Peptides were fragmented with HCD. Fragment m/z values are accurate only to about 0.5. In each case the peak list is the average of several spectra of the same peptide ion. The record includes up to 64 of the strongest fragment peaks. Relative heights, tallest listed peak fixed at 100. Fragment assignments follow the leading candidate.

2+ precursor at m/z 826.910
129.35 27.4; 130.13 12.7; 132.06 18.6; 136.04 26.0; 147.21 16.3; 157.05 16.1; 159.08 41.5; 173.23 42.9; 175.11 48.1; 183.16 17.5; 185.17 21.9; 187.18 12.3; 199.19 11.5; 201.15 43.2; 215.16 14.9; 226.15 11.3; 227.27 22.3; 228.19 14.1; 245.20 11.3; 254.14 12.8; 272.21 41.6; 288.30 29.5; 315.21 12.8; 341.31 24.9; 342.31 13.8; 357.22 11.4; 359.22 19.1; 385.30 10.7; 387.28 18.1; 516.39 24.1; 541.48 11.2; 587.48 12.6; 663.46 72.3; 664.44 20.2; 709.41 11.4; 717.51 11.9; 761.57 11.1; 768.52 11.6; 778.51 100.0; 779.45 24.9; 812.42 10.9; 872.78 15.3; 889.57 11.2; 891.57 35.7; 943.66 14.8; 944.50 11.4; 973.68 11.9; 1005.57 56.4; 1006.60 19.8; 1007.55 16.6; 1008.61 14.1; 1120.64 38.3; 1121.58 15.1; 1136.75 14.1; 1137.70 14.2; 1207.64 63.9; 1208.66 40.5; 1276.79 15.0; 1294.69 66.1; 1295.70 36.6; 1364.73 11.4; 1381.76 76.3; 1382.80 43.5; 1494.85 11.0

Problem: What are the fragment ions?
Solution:
  175.11 y1
  288.30 y2
  387.28 y3
  516.39 y4
  663.46 y5
  778.51 y6
  891.57 y7
  1005.57 y8
  1120.64 y9
  1207.64 y10
  1294.69 y11
  1381.76 y12
  1494.85 y13
  159.08 b2
  272.21 b3
  359.22 b4
  1137.70 b11
  1364.73 y12-NH3
  254.14 b3-H2O
  341.31 b4-H2O
  664.44 y5+i
  779.45 y6+i
  1006.60 y8+i
  1121.58 y9+i
  1208.66 y10+i
  1295.70 y11+i
  1382.80 y12+i

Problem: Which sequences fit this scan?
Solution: SALSSSDNIDFEVLR - 0.99